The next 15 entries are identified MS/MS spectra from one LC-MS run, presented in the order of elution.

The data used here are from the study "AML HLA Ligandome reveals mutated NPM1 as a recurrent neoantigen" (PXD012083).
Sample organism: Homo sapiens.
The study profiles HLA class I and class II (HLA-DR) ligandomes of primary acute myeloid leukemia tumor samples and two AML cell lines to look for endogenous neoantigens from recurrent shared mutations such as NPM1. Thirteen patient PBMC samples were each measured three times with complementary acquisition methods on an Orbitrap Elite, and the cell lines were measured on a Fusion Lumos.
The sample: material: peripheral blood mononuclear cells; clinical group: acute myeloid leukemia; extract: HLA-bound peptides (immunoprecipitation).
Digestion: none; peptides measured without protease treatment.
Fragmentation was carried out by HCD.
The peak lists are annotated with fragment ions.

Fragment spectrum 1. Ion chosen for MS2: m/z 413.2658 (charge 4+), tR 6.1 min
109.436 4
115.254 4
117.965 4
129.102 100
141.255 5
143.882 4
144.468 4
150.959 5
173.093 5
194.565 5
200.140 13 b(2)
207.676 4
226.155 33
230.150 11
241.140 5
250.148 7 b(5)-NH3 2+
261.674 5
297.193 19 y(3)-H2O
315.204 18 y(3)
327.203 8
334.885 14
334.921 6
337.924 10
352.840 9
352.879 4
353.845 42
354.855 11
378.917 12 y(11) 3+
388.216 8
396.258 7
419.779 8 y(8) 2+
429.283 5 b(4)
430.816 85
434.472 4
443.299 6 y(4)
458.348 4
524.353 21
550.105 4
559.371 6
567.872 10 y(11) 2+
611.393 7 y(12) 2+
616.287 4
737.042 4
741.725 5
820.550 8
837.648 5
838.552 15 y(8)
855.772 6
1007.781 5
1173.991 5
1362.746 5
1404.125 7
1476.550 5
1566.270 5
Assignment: KATKSPAKPKAVKPKA
Confidence in the match: 90%
Formula: C75H136N22O19
Bond coverage: 6 of 15
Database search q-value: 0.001
Protein: Histone H1.5 (H1-5, P16401)
Stretches of unproven order: K1-A2, T3-K4, P6-K8, P9-V12, P14-A16

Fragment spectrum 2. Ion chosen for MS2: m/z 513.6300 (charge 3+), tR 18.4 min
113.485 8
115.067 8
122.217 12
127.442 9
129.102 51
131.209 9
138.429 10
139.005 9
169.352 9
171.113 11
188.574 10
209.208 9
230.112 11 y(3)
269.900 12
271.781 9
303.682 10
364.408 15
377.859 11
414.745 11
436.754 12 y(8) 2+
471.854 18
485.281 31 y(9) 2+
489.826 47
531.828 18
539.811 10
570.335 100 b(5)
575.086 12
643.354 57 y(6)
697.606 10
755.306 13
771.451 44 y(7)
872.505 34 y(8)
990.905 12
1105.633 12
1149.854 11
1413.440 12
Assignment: GRKLDPTKEKRGPG
Confidence in the match: 90%
Formula: C65H115N23O20
Bond coverage: 5 of 13
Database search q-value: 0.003
Protein: 28S rRNA (cytosine(4447)-C(5))-methyltransferase (NOP2, P46087)
Stretches of unproven order: G1-D5, E9-R11, G12-G14

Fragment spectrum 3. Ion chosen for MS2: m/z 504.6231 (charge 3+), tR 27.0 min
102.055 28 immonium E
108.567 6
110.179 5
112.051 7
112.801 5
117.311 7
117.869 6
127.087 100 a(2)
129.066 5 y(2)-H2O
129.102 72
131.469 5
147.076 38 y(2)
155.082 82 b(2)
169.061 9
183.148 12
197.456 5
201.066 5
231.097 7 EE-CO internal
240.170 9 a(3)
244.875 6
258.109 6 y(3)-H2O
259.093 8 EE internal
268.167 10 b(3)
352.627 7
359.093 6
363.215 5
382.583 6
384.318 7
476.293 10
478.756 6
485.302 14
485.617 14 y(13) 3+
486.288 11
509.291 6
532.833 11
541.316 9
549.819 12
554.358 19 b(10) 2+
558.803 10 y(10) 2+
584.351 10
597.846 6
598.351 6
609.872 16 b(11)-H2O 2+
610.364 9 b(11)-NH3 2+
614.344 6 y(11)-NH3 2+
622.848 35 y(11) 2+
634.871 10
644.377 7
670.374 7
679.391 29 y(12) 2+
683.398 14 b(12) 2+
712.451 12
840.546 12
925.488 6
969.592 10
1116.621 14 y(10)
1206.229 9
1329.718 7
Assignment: GPLKKDRIAKEEGA
Confidence in the match: 90%
Formula: C65H114N20O21
Bond coverage: 6 of 13
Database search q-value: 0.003
Protein: Large ribosomal subunit protein uL3 (RPL3, P39023)
Stretches of unproven order: K5-K10, G13-A14

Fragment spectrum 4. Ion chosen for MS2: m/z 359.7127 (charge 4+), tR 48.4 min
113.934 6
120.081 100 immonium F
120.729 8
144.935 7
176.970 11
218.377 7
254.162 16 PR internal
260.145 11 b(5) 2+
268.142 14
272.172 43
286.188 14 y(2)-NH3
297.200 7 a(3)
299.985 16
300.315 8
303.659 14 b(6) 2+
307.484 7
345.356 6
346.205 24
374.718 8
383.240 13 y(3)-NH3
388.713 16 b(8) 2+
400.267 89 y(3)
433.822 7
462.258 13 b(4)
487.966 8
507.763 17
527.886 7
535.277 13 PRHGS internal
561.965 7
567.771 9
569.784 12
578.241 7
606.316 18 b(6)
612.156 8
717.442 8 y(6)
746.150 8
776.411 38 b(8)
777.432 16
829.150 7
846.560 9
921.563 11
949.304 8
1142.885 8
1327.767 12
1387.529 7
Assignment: APRHGSLGFLPRK
Confidence in the match: 99%
Formula: C65H106N22O15
Bond coverage: 6 of 12
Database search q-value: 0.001
Protein: Large ribosomal subunit protein uL3 (RPL3, P39023)
Stretches of unproven order: A1-H4, F9-L10, P11-K13

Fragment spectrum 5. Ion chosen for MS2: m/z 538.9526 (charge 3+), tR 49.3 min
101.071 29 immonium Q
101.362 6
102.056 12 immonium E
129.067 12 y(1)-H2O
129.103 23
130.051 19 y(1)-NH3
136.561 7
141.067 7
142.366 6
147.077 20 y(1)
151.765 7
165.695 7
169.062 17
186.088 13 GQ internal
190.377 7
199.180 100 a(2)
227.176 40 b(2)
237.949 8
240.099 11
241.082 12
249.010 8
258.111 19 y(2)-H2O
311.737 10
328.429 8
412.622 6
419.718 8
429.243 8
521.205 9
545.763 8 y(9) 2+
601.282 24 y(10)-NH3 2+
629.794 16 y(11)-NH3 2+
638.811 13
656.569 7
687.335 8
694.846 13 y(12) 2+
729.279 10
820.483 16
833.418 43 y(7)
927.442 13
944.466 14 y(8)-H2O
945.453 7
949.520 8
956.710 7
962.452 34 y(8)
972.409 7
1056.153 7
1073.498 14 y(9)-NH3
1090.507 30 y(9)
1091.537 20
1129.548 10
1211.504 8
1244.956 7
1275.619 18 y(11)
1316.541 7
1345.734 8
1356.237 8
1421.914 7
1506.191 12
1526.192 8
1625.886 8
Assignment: LLLGQQEGDRTKEQ
Confidence in the match: 90%
Formula: C67H115N21O25
Bond coverage: 6 of 13
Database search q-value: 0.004
Protein: Sphingomyelin phosphodiesterase 2 (SMPD2, O60906)
Stretches of unproven order: G4-Q5, G8-E13

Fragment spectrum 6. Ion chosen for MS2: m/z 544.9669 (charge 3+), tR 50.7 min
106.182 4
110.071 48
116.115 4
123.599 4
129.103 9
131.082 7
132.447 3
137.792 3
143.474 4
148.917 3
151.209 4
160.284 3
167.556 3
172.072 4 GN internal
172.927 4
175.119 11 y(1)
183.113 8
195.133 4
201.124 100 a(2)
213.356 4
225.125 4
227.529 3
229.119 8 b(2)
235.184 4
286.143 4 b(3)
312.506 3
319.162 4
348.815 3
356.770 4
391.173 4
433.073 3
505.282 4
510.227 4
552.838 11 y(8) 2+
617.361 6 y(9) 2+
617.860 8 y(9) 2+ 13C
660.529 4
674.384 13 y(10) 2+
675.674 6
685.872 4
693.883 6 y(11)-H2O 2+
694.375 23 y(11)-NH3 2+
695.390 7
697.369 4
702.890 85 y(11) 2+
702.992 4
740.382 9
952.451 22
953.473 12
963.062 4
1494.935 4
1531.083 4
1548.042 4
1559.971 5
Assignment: DLGNEERKQKFLR
Confidence in the match: 90%
Formula: C70H117N23O22
Bond coverage: 5 of 12
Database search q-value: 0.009
Protein: Small acidic protein (SMAP, O00193)
Stretches of unproven order: D1-L2, E6-L12

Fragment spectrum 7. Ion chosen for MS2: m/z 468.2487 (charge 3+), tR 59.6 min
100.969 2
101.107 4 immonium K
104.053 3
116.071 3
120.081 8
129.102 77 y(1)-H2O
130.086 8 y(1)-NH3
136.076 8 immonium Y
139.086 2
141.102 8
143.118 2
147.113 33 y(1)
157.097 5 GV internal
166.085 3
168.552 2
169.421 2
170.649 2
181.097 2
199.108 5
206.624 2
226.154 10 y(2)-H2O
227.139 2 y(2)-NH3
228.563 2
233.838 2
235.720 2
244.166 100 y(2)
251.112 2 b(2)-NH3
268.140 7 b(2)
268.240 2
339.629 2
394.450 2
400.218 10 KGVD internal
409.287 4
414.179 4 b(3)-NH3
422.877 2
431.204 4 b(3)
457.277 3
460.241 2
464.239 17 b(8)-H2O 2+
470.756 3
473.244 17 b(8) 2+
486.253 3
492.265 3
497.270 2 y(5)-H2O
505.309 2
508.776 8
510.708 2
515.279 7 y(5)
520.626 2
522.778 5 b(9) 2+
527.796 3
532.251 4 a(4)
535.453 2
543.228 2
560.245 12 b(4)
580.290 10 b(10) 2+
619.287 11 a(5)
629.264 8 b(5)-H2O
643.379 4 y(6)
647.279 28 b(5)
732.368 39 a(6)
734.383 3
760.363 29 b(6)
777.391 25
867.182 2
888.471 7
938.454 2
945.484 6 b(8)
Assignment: [Gln->pyro-Glu]-QRYESLKGVDPK
Confidence in the match: 99%
Formula: C62H99N17O20
Bond coverage: 10 of 11
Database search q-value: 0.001
Protein: Large ribosomal subunit protein eL29 (RPL29, P47914)
Stretches of unproven order: Q1-R2

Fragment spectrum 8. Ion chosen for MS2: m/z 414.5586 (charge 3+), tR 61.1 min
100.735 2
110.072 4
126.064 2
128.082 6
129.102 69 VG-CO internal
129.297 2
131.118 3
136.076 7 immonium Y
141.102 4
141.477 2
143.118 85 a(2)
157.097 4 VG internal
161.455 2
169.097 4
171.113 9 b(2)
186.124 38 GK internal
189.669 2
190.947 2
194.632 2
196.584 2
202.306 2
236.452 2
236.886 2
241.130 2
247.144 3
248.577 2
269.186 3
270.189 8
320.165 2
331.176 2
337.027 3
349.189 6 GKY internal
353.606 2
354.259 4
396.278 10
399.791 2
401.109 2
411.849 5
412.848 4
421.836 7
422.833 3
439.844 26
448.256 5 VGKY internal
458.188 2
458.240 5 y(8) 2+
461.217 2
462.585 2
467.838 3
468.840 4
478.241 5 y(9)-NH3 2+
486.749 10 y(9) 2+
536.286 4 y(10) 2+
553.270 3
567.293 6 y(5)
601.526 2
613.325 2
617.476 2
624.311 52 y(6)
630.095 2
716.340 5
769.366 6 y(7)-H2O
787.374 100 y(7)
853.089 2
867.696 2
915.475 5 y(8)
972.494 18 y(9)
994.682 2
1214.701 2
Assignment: GIVGKYGTRYGA
Confidence in the match: 99%
Formula: C56H88N16O16
Bond coverage: 6 of 11
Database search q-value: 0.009
Protein: Large ribosomal subunit protein eL43 (RPL37A, P61513)
Stretches of unproven order: G1-I2, T8-A12

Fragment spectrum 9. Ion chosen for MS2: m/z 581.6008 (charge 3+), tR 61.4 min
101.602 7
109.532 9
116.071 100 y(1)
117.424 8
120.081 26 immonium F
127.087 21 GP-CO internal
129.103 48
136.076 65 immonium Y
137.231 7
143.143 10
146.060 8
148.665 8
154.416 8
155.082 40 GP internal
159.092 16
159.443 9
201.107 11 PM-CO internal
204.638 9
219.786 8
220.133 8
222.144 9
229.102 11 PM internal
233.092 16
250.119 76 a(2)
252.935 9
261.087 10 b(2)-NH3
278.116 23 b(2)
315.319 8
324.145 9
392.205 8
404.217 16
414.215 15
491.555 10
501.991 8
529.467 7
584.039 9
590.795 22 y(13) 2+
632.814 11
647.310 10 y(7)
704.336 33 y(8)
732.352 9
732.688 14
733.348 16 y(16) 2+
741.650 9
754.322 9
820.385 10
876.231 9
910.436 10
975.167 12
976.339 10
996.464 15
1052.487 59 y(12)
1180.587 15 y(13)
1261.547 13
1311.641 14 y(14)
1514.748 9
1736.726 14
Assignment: NYGPMKGGSFGGRSSGSP
Confidence in the match: 90%
Formula: C73H111N23O25S
Bond coverage: 7 of 17
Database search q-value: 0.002
Protein: Heterogeneous nuclear ribonucleoprotein A3 (HNRNPA3, P51991)
Stretches of unproven order: N1-Y2, G3-P4, G7-F10, G12-S17

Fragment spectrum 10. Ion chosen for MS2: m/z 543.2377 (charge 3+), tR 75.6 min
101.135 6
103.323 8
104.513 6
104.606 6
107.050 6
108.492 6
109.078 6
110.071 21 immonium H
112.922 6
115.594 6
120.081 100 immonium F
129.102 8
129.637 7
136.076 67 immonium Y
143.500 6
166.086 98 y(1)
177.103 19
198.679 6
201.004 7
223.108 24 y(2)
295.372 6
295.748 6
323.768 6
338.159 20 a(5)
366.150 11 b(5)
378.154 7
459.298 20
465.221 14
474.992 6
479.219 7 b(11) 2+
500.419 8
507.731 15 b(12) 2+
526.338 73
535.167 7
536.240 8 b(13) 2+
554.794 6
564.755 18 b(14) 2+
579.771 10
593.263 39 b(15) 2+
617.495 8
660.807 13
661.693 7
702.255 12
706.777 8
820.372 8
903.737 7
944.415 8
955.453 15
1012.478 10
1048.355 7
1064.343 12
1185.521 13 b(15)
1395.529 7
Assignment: GGGGHGSSRGFGGGGYGGF
Confidence in the match: 90%
Formula: C69H94N24O23
Bond coverage: 8 of 18
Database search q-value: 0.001
Protein: ATP-dependent RNA helicase DDX3X (DDX3X, O00571)
Stretches of unproven order: G1-H5, G6-F11, Y16-G17

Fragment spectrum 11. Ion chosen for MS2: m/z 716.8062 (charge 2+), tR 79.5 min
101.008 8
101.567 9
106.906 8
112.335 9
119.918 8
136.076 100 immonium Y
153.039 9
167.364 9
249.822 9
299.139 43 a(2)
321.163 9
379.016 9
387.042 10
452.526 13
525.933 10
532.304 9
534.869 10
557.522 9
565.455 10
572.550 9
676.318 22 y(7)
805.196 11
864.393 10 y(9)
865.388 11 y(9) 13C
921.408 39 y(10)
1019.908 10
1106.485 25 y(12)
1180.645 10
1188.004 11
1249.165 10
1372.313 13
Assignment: YYGQGGMSGGGWRG
Confidence in the match: 90%
Formula: C62H85N19O19S
Bond coverage: 4 of 13
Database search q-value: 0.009
Protein: Heterogeneous nuclear ribonucleoprotein H3 (HNRNPH3, P31942)
Stretches of unproven order: G3-Q4, G6-M7, S8-G14

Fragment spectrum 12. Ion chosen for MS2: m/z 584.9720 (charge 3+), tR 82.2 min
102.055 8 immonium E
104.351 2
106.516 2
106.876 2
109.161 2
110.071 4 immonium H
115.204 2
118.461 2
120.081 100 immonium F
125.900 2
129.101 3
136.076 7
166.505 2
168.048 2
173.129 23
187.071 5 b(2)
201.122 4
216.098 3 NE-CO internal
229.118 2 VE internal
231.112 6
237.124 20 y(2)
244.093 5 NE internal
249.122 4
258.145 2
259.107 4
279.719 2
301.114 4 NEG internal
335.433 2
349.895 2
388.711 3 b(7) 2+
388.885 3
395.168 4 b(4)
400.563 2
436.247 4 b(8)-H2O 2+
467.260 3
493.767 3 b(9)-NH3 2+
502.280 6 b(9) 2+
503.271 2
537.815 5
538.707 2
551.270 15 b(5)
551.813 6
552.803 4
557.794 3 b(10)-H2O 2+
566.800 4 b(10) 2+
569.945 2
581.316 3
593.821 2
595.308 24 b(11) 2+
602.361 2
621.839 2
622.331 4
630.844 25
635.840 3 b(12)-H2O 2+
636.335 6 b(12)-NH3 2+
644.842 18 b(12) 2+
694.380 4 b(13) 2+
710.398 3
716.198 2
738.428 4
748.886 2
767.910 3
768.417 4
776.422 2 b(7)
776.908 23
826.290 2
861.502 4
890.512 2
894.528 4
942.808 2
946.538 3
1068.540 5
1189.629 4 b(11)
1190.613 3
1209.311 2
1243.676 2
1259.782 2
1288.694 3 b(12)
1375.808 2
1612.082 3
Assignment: ADAHRPKLNEGVVEFA
Confidence in the match: 99%
Formula: C77H121N23O24
Bond coverage: 10 of 15
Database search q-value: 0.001
Protein: Serine/arginine-rich splicing factor 5 (SRSF5, Q13243)
Stretches of unproven order: A1-D2, A3-H4, P6-K7, L8-N9, F15-A16

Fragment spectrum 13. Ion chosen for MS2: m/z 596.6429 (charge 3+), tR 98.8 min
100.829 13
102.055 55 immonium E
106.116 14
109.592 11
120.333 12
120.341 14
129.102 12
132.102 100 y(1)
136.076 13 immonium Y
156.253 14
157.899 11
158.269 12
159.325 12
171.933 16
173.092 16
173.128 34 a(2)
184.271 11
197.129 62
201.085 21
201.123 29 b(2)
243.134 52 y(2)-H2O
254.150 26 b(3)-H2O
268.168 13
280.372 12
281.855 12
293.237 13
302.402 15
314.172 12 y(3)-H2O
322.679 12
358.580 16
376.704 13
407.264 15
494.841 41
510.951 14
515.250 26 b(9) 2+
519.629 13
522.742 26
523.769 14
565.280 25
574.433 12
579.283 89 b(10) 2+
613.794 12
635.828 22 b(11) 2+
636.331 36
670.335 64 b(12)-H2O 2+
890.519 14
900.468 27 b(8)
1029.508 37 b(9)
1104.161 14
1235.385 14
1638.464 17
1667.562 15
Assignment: ISAEKAYHEQLSVAEI
Confidence in the match: 90%
Formula: C79H126N20O27
Bond coverage: 6 of 15
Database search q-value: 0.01
Stretches of unproven order: I1-S2, A3-H8, S12-E15

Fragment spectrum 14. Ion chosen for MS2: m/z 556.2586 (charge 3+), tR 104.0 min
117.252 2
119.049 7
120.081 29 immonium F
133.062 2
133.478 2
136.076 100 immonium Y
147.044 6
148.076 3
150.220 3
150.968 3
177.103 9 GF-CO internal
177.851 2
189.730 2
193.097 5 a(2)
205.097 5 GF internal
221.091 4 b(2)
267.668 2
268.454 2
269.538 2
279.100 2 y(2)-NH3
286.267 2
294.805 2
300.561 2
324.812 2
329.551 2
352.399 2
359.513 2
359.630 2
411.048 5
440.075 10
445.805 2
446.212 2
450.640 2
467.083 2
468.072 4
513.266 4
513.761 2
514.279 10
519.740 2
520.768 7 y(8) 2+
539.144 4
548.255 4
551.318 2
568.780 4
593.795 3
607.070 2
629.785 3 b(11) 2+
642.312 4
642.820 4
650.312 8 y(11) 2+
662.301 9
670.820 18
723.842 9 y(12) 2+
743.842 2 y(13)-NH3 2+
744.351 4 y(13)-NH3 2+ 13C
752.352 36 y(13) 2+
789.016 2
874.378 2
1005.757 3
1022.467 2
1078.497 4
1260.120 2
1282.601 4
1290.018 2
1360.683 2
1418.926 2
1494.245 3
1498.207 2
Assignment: YGFGSDRFGRDLNY
Confidence in the match: 90%
Formula: C75H103N21O23
Bond coverage: 5 of 13
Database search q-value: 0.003
Stretches of unproven order: G4-D6, R7-D11, L12-Y14

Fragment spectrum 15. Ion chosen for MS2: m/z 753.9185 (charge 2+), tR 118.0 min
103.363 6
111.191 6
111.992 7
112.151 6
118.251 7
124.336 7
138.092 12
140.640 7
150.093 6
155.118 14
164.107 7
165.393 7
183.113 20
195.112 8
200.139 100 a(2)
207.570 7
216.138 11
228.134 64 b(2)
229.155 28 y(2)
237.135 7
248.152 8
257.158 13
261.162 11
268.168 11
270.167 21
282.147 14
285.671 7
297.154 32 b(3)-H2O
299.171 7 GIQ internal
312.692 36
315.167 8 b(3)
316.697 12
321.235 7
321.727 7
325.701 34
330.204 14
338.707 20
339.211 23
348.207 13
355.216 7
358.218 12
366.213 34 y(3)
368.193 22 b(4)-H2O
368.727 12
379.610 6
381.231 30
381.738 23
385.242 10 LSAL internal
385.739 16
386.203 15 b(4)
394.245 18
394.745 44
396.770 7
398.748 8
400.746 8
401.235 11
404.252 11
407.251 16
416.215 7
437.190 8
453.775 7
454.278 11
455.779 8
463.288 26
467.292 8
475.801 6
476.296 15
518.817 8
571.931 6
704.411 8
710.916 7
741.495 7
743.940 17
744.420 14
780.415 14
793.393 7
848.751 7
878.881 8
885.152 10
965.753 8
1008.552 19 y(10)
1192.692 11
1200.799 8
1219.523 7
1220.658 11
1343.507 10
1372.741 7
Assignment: NLSALGTSGIQVHPI
Confidence in the match: 90%
Formula: C66H111N19O21
Bond coverage: 6 of 14
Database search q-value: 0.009
Protein: Transcription factor Sp1 (SP1, P08047)
Stretches of unproven order: N1-L2, G6-V12, P14-I15